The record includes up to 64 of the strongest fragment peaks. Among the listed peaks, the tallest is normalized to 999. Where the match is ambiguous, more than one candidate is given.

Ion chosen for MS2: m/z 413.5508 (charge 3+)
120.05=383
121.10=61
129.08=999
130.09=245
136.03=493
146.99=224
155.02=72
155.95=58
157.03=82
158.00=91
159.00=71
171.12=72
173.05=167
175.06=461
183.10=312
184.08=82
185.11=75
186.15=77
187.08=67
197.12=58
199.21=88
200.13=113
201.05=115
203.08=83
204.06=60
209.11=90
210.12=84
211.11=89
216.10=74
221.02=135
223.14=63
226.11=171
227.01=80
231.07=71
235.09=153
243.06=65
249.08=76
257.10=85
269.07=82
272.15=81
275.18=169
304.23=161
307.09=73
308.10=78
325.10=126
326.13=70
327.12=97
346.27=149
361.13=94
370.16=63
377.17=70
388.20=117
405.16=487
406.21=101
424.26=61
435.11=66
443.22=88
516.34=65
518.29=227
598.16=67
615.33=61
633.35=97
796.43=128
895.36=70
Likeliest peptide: TNKVYDITER, probability 99%
Mods: none
Molecular formula: C53H87N15O19
Monoisotopic mass: 1237.6303 Da
Precursor mass error: +0.2 ppm
Intensity explained: 31%
Bond coverage: 7 of 9
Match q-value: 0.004
From protein: Putative RNA polymerase II subunit B1 CTD phosphatase RPAP2 (RPAP2, Q8IXW5)
Protein positions: 123-132
Observed mass: 1237.631 Da
Order not fixed by the main ion series: T1-N2, T8-E9
Interpreted peaks:
136.03,Imm-Y
405.16,y3
175.06,y1
518.29,y4
796.43,y6
388.20,y3-NH3
406.21,y3 iso1
327.12,b3-NH3
633.35,y5
361.13,b6^2+
443.22,b4
203.08,y3^2+
157.03,y1-H2O
216.10,b2
895.36,y7
615.33,y5-H2O

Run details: The biological source of the sample is Homo sapiens. Conditions of this sample: strain: U2OS; material: cell lysate immunoprecipitate; treatment: neocarzinostatin; time: 30 min; antibody: S2P-RNAPII; extract: immunoprecipitation, on-bead digestion. The digestion used trypsin. Measured on Orbitrap Fusion Lumos (HCD). Expect fragment mass errors of up to 0.5 m/z.